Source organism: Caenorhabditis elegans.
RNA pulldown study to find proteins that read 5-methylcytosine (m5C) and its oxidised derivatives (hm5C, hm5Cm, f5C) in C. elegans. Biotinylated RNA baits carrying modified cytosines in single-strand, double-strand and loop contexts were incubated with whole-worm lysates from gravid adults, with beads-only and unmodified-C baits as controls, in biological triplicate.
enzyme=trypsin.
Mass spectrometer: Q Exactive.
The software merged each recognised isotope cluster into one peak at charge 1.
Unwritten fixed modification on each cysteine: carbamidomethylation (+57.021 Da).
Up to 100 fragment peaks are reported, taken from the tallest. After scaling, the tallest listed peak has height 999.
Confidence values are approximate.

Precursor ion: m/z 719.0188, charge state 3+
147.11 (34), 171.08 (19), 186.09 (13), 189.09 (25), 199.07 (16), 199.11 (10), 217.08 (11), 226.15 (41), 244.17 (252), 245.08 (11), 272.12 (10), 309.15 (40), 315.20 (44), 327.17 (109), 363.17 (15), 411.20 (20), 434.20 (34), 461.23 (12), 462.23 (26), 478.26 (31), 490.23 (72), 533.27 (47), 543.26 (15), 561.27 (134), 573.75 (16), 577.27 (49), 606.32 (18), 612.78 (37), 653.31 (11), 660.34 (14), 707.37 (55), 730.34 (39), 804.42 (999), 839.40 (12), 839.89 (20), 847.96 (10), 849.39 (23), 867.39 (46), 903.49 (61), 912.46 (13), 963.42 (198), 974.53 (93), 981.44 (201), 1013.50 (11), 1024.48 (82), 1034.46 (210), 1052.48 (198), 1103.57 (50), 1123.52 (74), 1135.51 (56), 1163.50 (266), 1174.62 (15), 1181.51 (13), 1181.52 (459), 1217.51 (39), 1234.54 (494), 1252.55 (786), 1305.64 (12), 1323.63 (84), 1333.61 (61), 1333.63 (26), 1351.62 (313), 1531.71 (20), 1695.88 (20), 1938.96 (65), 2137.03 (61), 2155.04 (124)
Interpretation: ESDELRHNAEAVPTQYAPK (near certain)
Modifications: none
Chemical formula: C92H143N27O33
Calculated monoisotopic mass: 2154.0342 Da
Precursor error: +0.2 ppm
Matched intensity: 91%
Taxon: Caenorhabditis elegans
Observed mass: 2154.035 Da
Residues whose order the peaks leave open: L5-R6
Peaks accounted for: 804.42 -> y7, 1252.55 -> b11, 1234.54 -> b11-H2O, 1181.52 -> b10, 1351.62 -> b12, 1163.50 -> b10-H2O, 244.17 -> y2, 1034.46 -> b9-H2O, 981.44 -> b8, 963.42 -> b8-H2O, 1052.48 -> b9, 561.27 -> internal-PTQYA, 2155.04 -> precursor, 327.17 -> internal-PTQ, 974.53 -> y9, 1323.63 -> a12, 1024.48 -> a9, 490.23 -> internal-PTQY, 1938.96 -> y17, 1333.61 -> b12-H2O, 903.49 -> y8, 707.37 -> y6, 1103.57 -> y10, 867.39 -> b7, 315.20 -> y3, 226.15 -> y2-H2O, 309.15 -> internal-PTQ-H2O, 730.34 -> b6, 147.11 -> y1, 434.20 -> b7^2+, 478.26 -> y4, 189.09 -> a2, 849.39 -> b7-H2O, 1531.71 -> b14-H2O, 606.32 -> y5, 199.07 -> b2-H2O, 363.17 -> internal-QYA, 1174.62 -> y11, 186.09 -> internal-NA, 912.46 -> y16^2+, 839.40 -> b15^2+, 217.08 -> b2, 1013.50 -> y18^2+, 245.08 -> internal-DE, 272.12 -> internal-AEA, 847.96 -> y15^2+, 199.11 -> internal-PT